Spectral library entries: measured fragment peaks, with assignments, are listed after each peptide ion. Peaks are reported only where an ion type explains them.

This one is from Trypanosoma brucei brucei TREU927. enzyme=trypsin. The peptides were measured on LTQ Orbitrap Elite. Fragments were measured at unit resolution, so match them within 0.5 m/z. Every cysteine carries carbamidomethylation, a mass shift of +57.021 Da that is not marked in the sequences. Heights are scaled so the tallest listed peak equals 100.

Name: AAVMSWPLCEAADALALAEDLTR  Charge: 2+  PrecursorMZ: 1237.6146
628.4 24 b(6)-H2O+
633.4 22 y(5)+
704.4 52 y(6)+
705.5 22 y(6)+ iso1
888.5 57 y(8)+
1001.7 31 y(9)+
1072.9 24 y(10)+
1187.8 21 y(11)+
1258.9 30 y(12)+
1329.8 33 y(13)+
1331.0 27 y(13)+ iso1
1619.0 19 y(15)+
1752.9 24 b(17)-H2O+
1810.9 24 y(17)-H2O+
1829.0 91 y(17)+
1829.9 100 y(17)+ iso1
Probability correct: 90%

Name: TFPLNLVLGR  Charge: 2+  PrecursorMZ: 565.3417
221.0 17 a(2)+
232.2 3 y(2)+
249.0 12 b(2)+
345.2 3 y(3)+
441.4 100 y(8)++ or b(4)-H2O+
444.4 4 y(4)+
555.3 4 b(5)-H2O+
671.4 3 y(6)+
686.4 2 b(6)+
785.4 2 b(7)+
881.6 37 y(8)+
882.6 11 y(8)+ iso1
Probability correct: 99%

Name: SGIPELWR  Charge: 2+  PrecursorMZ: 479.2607
230.1 3 a(3)+
258.1 29 b(3)+
350.8 100 y(5)++
407.5 8 y(6)++
700.5 99 y(5)+
701.5 18 y(5)+ iso1
Probability correct: 99%

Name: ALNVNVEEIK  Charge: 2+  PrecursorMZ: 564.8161
185.1 20 b(2)+
260.1 8 y(2)+
299.1 31 b(3)+
370.3 21 a(4)+
389.2 12 y(3)+
398.2 23 b(4)+
472.7 36 y(8)++
512.3 5 b(5)+
518.3 33 y(4)+
519.3 4 y(4)+ iso1
529.4 7 y(9)++
555.6 20 prec-H2O++
594.3 13 b(6)-NH3+
611.4 10 b(6)+
617.5 11 y(5)+
731.4 100 y(6)+
732.4 17 y(6)+ iso1
740.4 9 b(7)+
830.5 30 y(7)+
831.6 7 y(7)+ iso1
869.6 4 b(8)+
927.5 6 y(8)-NH3+
944.5 76 y(8)+
945.5 18 y(8)+ iso1
965.5 6 b(9)-NH3+
982.6 6 b(9)+
Probability correct: 99%

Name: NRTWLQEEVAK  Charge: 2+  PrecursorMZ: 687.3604
218.1 20 y(2)+
271.2 11 b(2)+
317.2 20 y(3)+
428.3 11 y(4)-H2O+
446.3 35 y(4)+
529.4 36 b(8)++
558.4 23 b(4)+
575.4 21 y(5)+
643.5 16 a(5)+
671.4 56 b(5)+
672.6 27 b(5)+ iso1
799.5 49 b(6)+
800.5 15 b(6)+ iso1
816.4 14 y(7)+
928.5 53 b(7)+
929.5 25 b(7)+ iso1
1057.5 100 b(8)+
1058.6 38 b(8)+ iso1
1103.6 24 y(9)+
1156.6 70 b(9)+
1157.6 56 b(9)+ iso1
1227.7 60 b(10)+
1228.7 45 b(10)+ iso1
Probability correct: 99%